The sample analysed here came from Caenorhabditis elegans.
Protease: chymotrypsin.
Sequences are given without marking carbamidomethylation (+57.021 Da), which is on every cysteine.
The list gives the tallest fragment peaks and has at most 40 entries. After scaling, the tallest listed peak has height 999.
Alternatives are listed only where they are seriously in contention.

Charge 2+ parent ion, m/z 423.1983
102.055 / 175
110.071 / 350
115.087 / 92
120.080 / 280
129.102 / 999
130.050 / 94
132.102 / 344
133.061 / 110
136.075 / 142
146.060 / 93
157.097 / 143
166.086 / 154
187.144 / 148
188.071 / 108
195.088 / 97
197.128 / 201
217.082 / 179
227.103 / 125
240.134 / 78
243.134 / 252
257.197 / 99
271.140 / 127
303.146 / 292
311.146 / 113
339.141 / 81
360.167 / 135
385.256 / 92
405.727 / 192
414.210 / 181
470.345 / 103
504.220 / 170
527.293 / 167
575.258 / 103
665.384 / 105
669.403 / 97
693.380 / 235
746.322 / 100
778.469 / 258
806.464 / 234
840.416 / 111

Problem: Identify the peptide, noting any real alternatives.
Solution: VGNAGSGHF 0.99

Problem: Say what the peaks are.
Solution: immonium H 110.071; immonium F 120.080; a(2) 129.102; b(2) 157.097; y(1) 166.086; b(3) 271.140; y(2) 303.146; int GSGH 339.141; y(3) 360.167; y(5) 504.220; y(6) 575.258; y(8) 746.322

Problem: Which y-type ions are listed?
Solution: y1, y2, y3, y5, y6 and y8.

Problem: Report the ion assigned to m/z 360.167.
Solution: What appears at m/z 360.167 is y(3), namely the last 3 residues (GHF), charge 1+.

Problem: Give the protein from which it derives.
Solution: 6-phosphogluconate dehydrogenase, decarboxylating (T25B9.9, Q17761), residues 173 to 181.